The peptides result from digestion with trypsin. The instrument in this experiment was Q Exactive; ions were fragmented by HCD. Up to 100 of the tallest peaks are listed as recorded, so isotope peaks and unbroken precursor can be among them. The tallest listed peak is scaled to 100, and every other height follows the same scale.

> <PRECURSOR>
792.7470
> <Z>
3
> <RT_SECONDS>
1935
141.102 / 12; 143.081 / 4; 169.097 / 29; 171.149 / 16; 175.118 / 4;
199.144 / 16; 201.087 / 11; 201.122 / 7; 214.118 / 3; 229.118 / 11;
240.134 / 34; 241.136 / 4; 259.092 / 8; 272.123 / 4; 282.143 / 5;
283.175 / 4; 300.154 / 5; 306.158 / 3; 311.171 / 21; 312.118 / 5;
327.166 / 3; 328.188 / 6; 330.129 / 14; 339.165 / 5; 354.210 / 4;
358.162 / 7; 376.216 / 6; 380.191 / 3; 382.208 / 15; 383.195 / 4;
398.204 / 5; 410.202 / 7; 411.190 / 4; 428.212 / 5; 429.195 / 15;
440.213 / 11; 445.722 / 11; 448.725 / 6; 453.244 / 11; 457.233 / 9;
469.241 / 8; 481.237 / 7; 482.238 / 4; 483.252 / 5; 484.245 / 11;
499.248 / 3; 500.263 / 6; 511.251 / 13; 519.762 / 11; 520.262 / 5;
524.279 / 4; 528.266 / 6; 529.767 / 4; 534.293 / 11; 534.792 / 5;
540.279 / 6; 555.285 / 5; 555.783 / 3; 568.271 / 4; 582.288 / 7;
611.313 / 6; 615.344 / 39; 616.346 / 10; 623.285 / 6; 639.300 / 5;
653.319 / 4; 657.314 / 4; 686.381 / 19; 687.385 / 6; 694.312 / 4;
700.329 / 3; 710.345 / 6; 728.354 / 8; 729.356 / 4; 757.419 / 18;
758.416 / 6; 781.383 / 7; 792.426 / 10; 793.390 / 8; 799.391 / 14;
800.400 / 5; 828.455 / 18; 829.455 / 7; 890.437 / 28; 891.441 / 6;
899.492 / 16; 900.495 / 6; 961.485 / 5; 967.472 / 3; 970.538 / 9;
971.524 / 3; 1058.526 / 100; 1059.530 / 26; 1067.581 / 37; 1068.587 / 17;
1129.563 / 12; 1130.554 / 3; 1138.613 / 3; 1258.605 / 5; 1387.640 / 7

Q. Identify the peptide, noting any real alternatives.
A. EVAGAASAAAPAAAEAPAAAAAPAASAAK (99%)

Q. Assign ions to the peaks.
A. 201.12 -> a2, 214.12 -> internal AAA, 229.12 -> b2, 240.13 -> internal AAP, 241.14 -> internal AAP M+1, 272.12 -> internal AAE, 282.14 -> b3-H2O, 300.15 -> b3, 311.17 -> internal AAAP, 327.17 -> internal PAAS, 339.17 -> b4-H2O, 376.22 -> y4, 382.21 -> internal PAAAA, 398.20 -> internal PAASA, 410.20 -> b5-H2O, 428.21 -> b5, 440.21 -> internal PAAAE, 453.24 -> internal PAAAAA, 469.24 -> internal PAASAA, 481.24 -> b6-H2O, 482.24 -> b6-H2O M+1, 499.25 -> b6, 511.25 -> internal PAAAEA, 534.29 -> y13(2+), 534.79 -> y13(2+) M+1, 568.27 -> b7-H2O, 615.34 -> y7, 616.35 -> y7 M+1, 657.31 -> b8, 686.38 -> y8, 687.39 -> y8 M+1, 710.35 -> b9-H2O, 728.35 -> b9, 729.36 -> b9 M+1, 757.42 -> y9, 758.42 -> y9 M+1, 781.38 -> b10-H2O, 799.39 -> b10, 800.40 -> b10 M+1, 828.46 -> y10, 829.46 -> y10 M+1, 899.49 -> y11, 900.50 -> y11 M+1, 967.47 -> b12, 1067.58 -> y13, 1068.59 -> y13 M+1, 1138.61 -> y14

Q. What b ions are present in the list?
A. b2, b3, b5, b6, b8, b9, b10 and b12.

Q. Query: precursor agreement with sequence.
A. The mass error is +4.7 ppm, as the calculated m/z is 792.7433.